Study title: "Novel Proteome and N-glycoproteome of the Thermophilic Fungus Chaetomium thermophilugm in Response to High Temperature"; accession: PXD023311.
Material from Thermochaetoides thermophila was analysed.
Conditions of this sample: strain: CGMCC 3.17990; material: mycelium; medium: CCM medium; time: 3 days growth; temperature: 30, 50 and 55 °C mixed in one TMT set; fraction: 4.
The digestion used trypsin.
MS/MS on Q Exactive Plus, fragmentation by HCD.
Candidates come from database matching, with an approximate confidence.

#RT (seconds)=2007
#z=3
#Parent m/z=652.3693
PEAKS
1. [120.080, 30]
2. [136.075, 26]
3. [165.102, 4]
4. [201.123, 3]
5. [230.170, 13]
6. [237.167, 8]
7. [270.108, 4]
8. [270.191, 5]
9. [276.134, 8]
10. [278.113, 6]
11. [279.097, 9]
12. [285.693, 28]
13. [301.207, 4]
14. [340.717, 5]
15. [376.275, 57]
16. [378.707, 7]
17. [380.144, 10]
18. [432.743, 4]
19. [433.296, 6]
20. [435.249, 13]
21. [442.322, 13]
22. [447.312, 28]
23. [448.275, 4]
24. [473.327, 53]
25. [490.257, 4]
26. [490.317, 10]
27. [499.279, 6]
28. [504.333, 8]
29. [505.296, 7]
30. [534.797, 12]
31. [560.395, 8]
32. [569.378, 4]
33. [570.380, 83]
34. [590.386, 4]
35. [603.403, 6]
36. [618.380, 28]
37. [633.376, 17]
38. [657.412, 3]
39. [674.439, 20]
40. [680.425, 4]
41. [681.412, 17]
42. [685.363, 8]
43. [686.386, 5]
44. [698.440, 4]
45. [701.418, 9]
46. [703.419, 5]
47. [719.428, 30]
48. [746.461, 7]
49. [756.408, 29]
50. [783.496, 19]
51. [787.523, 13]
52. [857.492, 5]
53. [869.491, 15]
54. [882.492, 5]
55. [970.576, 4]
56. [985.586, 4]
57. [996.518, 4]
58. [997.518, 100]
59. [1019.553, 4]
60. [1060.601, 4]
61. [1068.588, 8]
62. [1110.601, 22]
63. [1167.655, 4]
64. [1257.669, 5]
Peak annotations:
376.28,y1 +K(tmt)
473.33,y2 +P
237.17,y2²⁺
570.38,y3 +P
285.69,y3²⁺
698.44,y4 +Q
301.21,b1 +(tmt)-A
448.28,b2 +F
505.30,b3 +G
618.38,b4 +L
719.43,b5 +T
882.49,b6 +Y
997.52,b7 +D
1110.60,b8 +I
1257.67,b9 +F
680.43,y4-H2O
681.41,y4-NH3
701.42,b5-H2O
590.39,a4
276.13,internal-FQ
279.10,internal-YD
380.14,internal-TYD
120.08,imm(F)
136.08,imm(Y)
230.17,cleaved tag
Top candidate: (tmt)-AFGLTYDIFQPPK(tmt) (confidence 99%)
Elemental formula: C89[13C]8H145N17[15N]2O23
Monoisotopic mass: 1954.0970 Da
Precursor mass error: -5.6 ppm
Matched intensity: 63%
Cleavages seen: 12 of 12
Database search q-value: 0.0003
Source protein: Uncharacterized protein (CTHT_0037870, G0S879)
Location: 427-439
Observed mass: 1954.086 Da